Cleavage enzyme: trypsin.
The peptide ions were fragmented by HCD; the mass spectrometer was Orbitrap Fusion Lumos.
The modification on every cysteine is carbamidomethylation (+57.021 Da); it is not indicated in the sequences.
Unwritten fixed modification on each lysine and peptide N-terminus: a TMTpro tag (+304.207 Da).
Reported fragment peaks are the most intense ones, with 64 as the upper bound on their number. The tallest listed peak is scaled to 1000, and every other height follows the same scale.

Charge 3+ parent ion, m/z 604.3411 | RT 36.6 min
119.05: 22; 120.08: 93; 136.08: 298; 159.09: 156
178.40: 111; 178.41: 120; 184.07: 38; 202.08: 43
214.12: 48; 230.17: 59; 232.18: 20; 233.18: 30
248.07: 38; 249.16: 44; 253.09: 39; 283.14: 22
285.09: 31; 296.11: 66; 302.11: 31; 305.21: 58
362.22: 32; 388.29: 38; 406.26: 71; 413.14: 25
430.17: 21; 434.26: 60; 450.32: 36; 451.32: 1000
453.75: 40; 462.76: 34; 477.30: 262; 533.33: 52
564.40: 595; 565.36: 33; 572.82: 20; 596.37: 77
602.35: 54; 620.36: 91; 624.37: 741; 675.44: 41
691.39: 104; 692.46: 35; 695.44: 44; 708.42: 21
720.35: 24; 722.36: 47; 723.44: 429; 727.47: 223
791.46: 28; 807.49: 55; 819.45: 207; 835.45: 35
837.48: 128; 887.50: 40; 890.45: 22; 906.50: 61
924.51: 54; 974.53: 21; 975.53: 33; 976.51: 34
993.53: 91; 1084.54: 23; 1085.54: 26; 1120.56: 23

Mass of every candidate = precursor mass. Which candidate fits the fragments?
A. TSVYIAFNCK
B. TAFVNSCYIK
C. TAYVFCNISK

Select B (TAFVNSCYIK).

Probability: 99%
Annotated peaks: y1 at 451.32 | y2 at 564.40 | y3 at 727.47 | y4 at 887.50 | y5 at 974.53 | b1 at 406.26 | b2 at 477.30 | b3 at 624.37 | b4 at 723.44 | b5 at 837.48 | b6 at 924.51 | b7 at 1084.54 | b6-H2O at 906.50 | a3 at 596.37 | a4 at 695.44 | internal NS-H2O at 184.07 | internal NS at 202.08 | internal VN at 214.12 | internal SC at 248.07 | immonium F at 120.08 | immonium Y at 136.08 | tag ion at 305.21 | b7 isotope at 1085.54
Looks chimeric with: EVSAQWDQLK, charge 3, m/z 604.68; its peaks: b2 at 533.33 | b3 at 620.36 | b4 at 691.39 | y3 at 692.46 | y4 at 807.49 | b5 at 819.45 | b7 at 1120.56